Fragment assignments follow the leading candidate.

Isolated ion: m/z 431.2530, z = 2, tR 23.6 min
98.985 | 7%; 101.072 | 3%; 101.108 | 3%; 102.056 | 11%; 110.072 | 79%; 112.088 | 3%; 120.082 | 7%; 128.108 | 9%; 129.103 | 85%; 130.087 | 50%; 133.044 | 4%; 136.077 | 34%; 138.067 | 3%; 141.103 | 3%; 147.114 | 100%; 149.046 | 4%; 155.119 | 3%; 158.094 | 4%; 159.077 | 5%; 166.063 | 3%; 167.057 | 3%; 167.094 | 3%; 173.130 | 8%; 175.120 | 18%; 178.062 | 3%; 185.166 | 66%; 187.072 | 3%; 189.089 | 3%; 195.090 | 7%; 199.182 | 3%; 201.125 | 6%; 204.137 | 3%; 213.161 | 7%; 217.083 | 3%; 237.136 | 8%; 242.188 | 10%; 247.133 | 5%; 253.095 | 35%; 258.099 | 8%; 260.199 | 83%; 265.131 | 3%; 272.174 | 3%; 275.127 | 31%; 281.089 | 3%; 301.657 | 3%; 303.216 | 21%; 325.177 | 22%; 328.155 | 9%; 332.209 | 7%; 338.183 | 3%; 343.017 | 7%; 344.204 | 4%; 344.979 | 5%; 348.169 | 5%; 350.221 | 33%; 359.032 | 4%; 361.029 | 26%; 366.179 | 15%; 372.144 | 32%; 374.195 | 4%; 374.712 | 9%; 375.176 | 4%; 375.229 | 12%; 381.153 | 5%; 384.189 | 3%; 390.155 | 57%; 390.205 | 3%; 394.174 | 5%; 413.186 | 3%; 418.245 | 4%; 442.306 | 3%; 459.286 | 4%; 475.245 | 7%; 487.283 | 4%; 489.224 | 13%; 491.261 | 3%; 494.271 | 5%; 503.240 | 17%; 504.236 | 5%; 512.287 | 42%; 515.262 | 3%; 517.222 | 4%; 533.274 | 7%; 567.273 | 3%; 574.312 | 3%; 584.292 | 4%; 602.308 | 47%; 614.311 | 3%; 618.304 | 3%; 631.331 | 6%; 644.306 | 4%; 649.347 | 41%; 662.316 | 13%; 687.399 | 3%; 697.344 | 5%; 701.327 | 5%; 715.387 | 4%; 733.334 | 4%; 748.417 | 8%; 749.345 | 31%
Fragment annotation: 147.11: y1, 129.10: y1-18, 260.20: y2, 110.07: imm H, 185.17: a2, 390.16: HHD internal, 130.09: y1-17, 602.31: b5, 512.29: y4, 649.35: y5, 253.10: HD internal, 350.22: b3, 275.13: HH internal, 325.18: y5^2, 503.24: HHDI internal, 366.18: HDI internal, 489.22: VHHD internal, 375.23: y3, 242.19: y2-18, 374.71: y6^2, 748.42: y6, 237.14: VH internal, 332.21: b3-18, 213.16: b2, 631.33: y5-18, 247.13: HH-28 internal, 494.27: y4-18, 487.28: b4, 374.20: VHH internal, 459.29: a4, 715.39: b6, 101.11: imm K, 687.40: a6, 301.66: b5^2, 574.31: a5
What it could be:
1) LVHHDIK: confident, 99%
Modified residues: none
Formula: C39H64N12O10
Monoisotopic mass: 860.4868 Da
Intensity explained: 68%
Bonds covered: 6 of 6
Residues whose order the peaks leave open: none

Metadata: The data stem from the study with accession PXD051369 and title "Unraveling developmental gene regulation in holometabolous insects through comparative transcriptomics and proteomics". Organism(s): Bombyx mori. Conditions of this sample: material: whole animal; time: egg, freshly laid (white); stage: egg. Proteolytic enzyme: trypsin. Mass spectrometer: Orbitrap Exploris 480. Fragmentation method: HCD.